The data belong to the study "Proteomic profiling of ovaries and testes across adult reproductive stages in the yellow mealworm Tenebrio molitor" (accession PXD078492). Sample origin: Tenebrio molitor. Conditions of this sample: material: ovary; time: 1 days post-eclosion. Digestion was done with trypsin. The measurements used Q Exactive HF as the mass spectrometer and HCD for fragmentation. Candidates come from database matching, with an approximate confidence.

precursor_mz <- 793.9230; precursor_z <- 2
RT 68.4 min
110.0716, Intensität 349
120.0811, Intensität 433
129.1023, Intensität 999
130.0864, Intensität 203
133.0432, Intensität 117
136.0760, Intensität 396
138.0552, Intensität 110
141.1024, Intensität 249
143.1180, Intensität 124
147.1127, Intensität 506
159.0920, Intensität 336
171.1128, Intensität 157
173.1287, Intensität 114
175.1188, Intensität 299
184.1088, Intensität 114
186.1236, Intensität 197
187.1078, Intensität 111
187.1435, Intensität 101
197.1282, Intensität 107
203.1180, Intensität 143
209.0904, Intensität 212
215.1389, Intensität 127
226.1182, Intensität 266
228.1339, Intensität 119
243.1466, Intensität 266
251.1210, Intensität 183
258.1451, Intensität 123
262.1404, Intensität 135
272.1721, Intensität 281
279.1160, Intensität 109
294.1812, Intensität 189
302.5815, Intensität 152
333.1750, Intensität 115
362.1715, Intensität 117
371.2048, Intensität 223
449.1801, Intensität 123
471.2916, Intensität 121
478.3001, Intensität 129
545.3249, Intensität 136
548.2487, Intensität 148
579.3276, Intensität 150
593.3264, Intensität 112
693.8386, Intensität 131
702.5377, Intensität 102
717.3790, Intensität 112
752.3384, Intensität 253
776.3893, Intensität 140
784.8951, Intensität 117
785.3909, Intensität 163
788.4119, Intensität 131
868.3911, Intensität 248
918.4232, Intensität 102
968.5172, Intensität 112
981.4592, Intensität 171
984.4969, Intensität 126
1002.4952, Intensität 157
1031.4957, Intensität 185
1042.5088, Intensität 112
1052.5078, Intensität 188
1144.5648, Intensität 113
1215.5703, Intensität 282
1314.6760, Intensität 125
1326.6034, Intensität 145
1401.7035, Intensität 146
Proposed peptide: (+57.02)-KSGLINEAGDVLADK (prob. 0.80); alternatively K(+57.02)SGLINEAGDVLADK (prob. 0.10)
Source protein: 13 kDa hemolymph protein c (Q7YWD0); Position in protein: 65-79; Protein's organism: Tenebrio molitor; Observed mass: 1585.831 Da
Fragment assignments (top candidate):
110.0716, Intensität 349 "?"
120.0811, Intensität 433 "?"
129.1023, Intensität 999 "y1-H2O"
130.0864, Intensität 203 "y1-NH3"
133.0432, Intensität 117 "?"
136.0760, Intensität 396 "?"
138.0552, Intensität 110 "?"
141.1024, Intensität 249 "?"
143.1180, Intensität 124 "?"
147.1127, Intensität 506 "y1"
159.0920, Intensität 336 "?"
171.1128, Intensität 157 "?"
173.1287, Intensität 114 "?"
175.1188, Intensität 299 "?"
184.1088, Intensität 114 "?"
186.1236, Intensität 197 "b1"
187.1078, Intensität 111 "?"
187.1435, Intensität 101 "?"
197.1282, Intensität 107 "?"
203.1180, Intensität 143 "?"
209.0904, Intensität 212 "?"
215.1389, Intensität 127 "?"
226.1182, Intensität 266 "?"
228.1339, Intensität 119 "?"
243.1466, Intensität 266 "?"
251.1210, Intensität 183 "?"
258.1451, Intensität 123 "?"
262.1404, Intensität 135 "y2"
272.1721, Intensität 281 "?"
279.1160, Intensität 109 "?"
294.1812, Intensität 189 "?"
302.5815, Intensität 152 "?"
333.1750, Intensität 115 "y3"
362.1715, Intensität 117 "?"
371.2048, Intensität 223 "?"
449.1801, Intensität 123 "?"
471.2916, Intensität 121 "?"
478.3001, Intensität 129 "?"
545.3249, Intensität 136 "y5"
548.2487, Intensität 148 "?"
579.3276, Intensität 150 "?"
593.3264, Intensität 112 "?"
693.8386, Intensität 131 "?"
702.5377, Intensität 102 "?"
717.3790, Intensität 112 "y7"
752.3384, Intensität 253 "?"
776.3893, Intensität 140 "?"
784.8951, Intensität 117 "?"
785.3909, Intensität 163 "p-NH3++"
788.4119, Intensität 131 "y8"
868.3911, Intensität 248 "?"
918.4232, Intensität 102 "?"
968.5172, Intensität 112 "?"
981.4592, Intensität 171 "?"
984.4969, Intensität 126 "?"
1002.4952, Intensität 157 "?"
1031.4957, Intensität 185 "y10"
1042.5088, Intensität 112 "b10"
1052.5078, Intensität 188 "?"
1144.5648, Intensität 113 "y11"
1215.5703, Intensität 282 "?"
1314.6760, Intensität 125 "y13"
1326.6034, Intensität 145 "?"
1401.7035, Intensität 146 "y14"